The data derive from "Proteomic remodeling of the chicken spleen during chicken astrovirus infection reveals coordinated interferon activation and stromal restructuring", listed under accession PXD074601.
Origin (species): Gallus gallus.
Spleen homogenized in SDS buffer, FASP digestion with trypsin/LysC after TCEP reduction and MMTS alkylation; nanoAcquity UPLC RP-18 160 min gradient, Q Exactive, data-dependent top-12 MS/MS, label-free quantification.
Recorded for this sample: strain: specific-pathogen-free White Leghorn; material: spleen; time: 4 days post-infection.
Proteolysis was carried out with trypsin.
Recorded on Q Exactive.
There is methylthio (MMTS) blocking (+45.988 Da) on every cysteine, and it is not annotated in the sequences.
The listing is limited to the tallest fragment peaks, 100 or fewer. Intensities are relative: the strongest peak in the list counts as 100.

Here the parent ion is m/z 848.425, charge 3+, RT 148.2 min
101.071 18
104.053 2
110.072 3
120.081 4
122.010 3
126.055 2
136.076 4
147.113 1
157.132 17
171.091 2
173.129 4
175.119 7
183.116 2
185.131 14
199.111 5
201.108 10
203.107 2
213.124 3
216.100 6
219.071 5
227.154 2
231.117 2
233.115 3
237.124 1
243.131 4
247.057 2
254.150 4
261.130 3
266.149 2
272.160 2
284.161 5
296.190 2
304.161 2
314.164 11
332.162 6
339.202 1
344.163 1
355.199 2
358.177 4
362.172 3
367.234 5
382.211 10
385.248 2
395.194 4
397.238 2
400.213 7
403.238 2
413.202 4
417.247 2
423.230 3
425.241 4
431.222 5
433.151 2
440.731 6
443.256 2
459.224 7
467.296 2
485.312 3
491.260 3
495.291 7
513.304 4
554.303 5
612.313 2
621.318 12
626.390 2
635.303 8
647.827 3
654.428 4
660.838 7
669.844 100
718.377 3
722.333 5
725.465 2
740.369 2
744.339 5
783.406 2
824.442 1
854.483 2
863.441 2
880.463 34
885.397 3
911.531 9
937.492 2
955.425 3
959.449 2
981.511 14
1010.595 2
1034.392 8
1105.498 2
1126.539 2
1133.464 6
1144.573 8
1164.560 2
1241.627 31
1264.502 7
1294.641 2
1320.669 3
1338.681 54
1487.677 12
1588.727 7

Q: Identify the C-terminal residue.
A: Residue: arginine (R).

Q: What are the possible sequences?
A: ALQSLLESLTCPPYTPTQHLER (0.98)

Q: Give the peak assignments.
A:
175.119	y1
304.161	y2
417.247	y3
554.303	y4
783.406	y6
880.463	y7
440.731	y7 2+
981.511	y8
491.260	y8 2+
1144.573	y9
1241.627	y10
621.318	y10 2+
1338.681	y11
669.844	y11 2+
1487.677	y12
744.339	y12 2+
1588.727	y13
959.449	y16 2+
185.131	b2
400.213	b4
513.304	b5
626.390	b6
863.441	y7-NH3
612.313	y10-H2O 2+
1320.669	y11-H2O
660.838	y11-H2O 2+
382.211	b4-H2O
495.291	b5-H2O
824.442	b8-H2O
157.132	a2
485.312	a5
247.057	internal CP
344.163	internal PYT-H2O
358.177	internal PPY
362.172	internal PYT
459.224	internal PPYT
101.071	imm. Q
110.072	imm. H
136.076	imm. Y